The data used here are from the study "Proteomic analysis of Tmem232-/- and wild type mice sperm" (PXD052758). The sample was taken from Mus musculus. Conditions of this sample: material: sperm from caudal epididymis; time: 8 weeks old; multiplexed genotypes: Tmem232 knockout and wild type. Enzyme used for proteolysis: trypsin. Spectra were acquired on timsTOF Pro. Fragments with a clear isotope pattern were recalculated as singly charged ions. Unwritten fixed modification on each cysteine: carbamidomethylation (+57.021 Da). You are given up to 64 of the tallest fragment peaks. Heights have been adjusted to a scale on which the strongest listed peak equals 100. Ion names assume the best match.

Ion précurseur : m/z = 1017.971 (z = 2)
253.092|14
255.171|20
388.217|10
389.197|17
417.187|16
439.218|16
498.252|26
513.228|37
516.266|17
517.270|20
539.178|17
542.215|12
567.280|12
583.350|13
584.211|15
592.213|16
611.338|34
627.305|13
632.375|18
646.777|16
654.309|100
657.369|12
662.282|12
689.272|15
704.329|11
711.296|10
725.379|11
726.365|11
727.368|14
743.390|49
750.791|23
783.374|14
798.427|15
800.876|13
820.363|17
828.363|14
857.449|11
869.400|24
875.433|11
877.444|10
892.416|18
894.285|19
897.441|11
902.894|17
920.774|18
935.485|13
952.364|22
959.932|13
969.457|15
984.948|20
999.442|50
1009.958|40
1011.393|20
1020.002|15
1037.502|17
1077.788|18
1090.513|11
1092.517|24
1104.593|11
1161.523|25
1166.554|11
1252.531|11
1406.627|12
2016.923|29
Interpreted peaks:
  439.218 y3
  498.252 b5-H2O
  516.266 b5
  567.280 y4
  611.338 b6-H2O
  646.777 y10++
  654.309 y5
  725.379 b7-H2O
  726.365 b7-NH3
  743.390 b7
  869.400 y7
  902.894 y15-H2O++
  959.932 y16-NH3++
  1037.502 b9
  1161.523 y9
  1166.554 b10
Hits:
- VLSSELNMYESQSQEYK - very strong, 99%
Modified residues: none
Formula: C87H135N21O33S
Calculated mass: 2033.9252 Da
Explained intensity: 33%
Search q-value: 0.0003
Protein: Cilia- and flagella-associated protein 58 (Cfap58, B2RW38)
Position in protein: 793-809
Species: Mus musculus
Measured neutral mass: 2033.927 Da
Order not fixed by the main ion series: V1-E5, L6-N7, S11-Q12, E15-K17